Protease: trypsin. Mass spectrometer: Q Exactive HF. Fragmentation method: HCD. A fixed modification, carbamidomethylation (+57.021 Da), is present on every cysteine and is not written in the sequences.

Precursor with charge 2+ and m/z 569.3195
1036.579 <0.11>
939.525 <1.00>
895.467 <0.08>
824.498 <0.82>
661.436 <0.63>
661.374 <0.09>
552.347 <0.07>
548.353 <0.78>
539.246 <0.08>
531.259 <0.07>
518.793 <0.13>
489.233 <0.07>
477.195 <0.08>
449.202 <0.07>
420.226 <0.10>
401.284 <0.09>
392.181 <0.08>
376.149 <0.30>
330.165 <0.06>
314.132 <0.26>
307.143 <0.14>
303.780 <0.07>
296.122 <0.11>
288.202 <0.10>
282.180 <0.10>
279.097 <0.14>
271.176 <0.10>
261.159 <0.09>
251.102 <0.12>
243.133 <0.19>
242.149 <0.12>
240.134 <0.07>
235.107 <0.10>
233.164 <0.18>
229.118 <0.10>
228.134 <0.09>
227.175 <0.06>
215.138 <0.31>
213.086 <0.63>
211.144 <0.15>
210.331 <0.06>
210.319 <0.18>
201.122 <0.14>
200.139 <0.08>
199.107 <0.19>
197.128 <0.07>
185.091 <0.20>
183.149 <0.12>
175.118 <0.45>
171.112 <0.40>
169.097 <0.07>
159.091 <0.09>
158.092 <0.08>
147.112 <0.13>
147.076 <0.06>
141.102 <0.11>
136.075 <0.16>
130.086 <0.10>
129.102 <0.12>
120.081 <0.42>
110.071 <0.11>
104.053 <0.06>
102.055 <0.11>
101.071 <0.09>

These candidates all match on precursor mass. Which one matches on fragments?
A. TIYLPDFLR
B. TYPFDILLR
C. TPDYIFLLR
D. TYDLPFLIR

Result: C, TPDYIFLLR. Ion types: b and y; matched: 5 for A, 5 for B, 12 for C and 6 for D.

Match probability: 99%
Fragment annotation: Imm-F (120.081) | Imm-Y (136.075) | y_1-NH3 (158.092) | a_2 (171.112) | y_1 (175.118) | int PD-CO (185.091) | b_2 (199.107) | int PD (213.086) | int LL (227.175) | int IF-CO (233.164) | int DY-CO (251.102) | int IF (261.159) | y_2-NH3 (271.176) | int DY (279.097) | y_2 (288.202) | b_3-H2O (296.122) | b_3 (314.132) | int PDY (376.149) | int DYI (392.181) | y_3 (401.284) | a_4 (449.202) | b_4 (477.195) | int PDYI (489.233) | y_8^2 (518.793) | int DYIF (539.246) | y_4 (548.353) | y_5 (661.436) | y_6 (824.498) | y_7 (939.525) | y_8 (1036.579)